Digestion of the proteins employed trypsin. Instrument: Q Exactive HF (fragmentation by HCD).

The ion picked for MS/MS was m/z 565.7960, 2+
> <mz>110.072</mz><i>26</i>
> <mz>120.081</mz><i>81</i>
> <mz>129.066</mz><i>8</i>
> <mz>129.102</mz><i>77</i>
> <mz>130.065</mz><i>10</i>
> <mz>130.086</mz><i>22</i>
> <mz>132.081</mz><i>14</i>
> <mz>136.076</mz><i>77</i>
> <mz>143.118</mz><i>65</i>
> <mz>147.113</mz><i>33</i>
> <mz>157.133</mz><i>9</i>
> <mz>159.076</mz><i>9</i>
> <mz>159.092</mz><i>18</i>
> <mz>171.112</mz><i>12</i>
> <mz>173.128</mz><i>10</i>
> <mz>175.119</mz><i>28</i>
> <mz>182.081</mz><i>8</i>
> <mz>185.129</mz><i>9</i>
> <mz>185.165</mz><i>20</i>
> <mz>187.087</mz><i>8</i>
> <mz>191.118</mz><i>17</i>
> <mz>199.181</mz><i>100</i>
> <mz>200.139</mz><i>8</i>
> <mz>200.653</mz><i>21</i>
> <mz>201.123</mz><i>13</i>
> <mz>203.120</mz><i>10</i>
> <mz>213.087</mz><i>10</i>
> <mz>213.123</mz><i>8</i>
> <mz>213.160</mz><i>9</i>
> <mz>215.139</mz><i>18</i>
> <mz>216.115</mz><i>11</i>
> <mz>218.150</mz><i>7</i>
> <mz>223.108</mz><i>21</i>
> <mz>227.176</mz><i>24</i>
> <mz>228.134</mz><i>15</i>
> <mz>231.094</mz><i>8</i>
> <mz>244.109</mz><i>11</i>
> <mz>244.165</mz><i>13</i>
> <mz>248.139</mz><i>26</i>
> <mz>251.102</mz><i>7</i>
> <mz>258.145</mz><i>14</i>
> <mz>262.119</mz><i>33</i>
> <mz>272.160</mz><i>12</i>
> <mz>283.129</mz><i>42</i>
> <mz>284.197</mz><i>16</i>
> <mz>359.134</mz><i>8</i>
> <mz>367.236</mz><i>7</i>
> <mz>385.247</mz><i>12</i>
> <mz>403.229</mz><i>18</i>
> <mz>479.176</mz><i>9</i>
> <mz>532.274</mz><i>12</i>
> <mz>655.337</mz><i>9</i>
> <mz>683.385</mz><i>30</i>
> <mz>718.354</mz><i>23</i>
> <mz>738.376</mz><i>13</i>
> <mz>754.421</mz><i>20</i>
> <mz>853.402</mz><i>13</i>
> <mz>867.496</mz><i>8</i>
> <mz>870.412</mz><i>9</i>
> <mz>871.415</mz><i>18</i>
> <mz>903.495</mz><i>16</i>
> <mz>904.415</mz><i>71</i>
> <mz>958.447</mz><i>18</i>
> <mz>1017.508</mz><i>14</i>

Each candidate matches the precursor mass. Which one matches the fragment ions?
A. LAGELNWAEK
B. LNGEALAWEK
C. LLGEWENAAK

LLGEWENAAK, choice C. The matched b and y ions number 3 for A, 3 for B and 9 for C.

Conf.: near certain, 99%
Peak identities: 147.113 is y1+, 218.150 is y2+, 403.229 is y4+, 532.274 is y5+, 718.354 is y6+, 904.415 is y8+, 1017.508 is y9+, 227.176 is b2+, 284.197 is b3+, 129.102 is y1-H2O+, 130.086 is y1-NH3+, 200.139 is y2-H2O+, 201.123 is y2-NH3+, 272.160 is y3-NH3+, 199.181 is a2+, 159.092 is W immonium